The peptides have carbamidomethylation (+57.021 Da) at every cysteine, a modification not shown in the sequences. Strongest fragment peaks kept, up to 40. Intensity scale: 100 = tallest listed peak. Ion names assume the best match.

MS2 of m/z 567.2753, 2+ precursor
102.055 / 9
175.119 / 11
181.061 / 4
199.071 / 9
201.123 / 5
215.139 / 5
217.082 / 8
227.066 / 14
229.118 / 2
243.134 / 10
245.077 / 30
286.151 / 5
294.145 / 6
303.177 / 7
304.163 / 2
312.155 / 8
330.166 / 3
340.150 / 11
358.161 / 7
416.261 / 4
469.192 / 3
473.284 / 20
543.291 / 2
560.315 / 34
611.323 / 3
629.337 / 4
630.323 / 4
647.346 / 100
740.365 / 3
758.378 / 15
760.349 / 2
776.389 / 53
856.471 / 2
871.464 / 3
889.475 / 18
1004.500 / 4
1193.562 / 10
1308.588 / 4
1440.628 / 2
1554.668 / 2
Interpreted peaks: y_1 (175.119); y_2 (303.177); y_3 (416.261); y_4 (473.284); y_5 (560.315); y_6 (647.346); y_7 (776.389); y_8 (889.475); y_9 (1004.500); b_2 (245.077); b_3 (358.161); y_2-17 (286.151); y_5-17 (543.291); y_6-18 (629.337); y_6-17 (630.323); y_7-18 (758.378); y_8-18 (871.464); b_2-18 (227.066); b_3-18 (340.150); b_4-18 (469.192); a_1 (102.055); a_2 (217.082); a_3 (330.166); int(DL-28) (201.123); int(LE-28) (215.139); int(DL) (229.118); int(LE) (243.134)
Top candidate: EDLESSGLQR
Assignment confidence: confident
Elemental formula: C45H76N14O20
Bonds covered: 9 of 9
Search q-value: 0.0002
Residues whose order the peaks leave open: none

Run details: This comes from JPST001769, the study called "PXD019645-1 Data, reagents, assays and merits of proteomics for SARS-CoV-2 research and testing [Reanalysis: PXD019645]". Proteolysis: trypsin. Run on Orbitrap Fusion Lumos.